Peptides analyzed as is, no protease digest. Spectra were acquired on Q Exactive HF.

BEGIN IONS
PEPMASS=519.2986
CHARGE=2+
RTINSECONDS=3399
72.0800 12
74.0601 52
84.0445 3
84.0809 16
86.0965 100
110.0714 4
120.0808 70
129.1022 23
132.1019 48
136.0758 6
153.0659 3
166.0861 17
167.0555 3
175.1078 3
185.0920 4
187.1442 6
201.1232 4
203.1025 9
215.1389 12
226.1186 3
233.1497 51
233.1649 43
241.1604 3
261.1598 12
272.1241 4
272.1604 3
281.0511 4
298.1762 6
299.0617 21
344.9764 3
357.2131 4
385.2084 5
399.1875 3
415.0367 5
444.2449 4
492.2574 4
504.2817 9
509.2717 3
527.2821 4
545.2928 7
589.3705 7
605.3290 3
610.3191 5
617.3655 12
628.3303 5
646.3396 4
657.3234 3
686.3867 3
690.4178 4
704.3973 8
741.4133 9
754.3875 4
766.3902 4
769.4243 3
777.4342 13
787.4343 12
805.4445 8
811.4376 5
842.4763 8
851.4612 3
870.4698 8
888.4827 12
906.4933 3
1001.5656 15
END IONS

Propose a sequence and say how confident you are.
FLKDISTTL
Reliability: firm, 99%

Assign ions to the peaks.
m/z 74.0601: immonium T
m/z 84.0809: immonium K-NH3
m/z 86.0965: immonium L/I
m/z 120.0808: immonium F
m/z 132.1019: y1
m/z 175.1078: int. TT-CO
m/z 185.0920: int. TT-H2O
m/z 201.1232: int. IS
m/z 203.1025: int. TT
m/z 215.1389: y2-H2O
m/z 233.1497: y2
m/z 233.1649: a2
m/z 261.1598: b2
m/z 357.2131: int. LKD
m/z 444.2449: int. KDIS
m/z 504.2817: b4
m/z 589.3705: a5
m/z 617.3655: b5
m/z 686.3867: b6-H2O
m/z 704.3973: b6
m/z 777.4342: y7
m/z 787.4343: b7-H2O
m/z 805.4445: b7
m/z 888.4827: b8-H2O
m/z 906.4933: b8

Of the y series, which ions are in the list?
y1, y2 and y7.

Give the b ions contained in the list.
b2, b4, b5, b6, b7 and b8.

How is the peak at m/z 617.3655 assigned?
For m/z 617.3655, the assignment is b5: the first 5 residues (FLKDI), charge 1+.